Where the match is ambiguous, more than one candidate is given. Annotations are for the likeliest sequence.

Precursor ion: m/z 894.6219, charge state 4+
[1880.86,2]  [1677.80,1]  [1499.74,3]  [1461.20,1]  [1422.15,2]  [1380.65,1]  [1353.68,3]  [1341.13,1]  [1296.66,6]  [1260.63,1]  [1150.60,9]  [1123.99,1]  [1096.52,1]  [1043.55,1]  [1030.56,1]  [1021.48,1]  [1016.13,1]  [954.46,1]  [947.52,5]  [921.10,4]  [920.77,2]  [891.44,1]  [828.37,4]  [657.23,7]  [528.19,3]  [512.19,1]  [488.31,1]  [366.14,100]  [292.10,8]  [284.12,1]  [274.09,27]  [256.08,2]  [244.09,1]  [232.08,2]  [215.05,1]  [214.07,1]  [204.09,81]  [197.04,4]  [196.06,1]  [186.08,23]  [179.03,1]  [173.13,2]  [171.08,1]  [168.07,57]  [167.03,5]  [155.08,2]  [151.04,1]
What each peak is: -
Rank 1: unidentified
Precursor neutral mass: 3574.458 Da

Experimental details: Digestion protease: trypsin. Acquired with HCD fragmentation.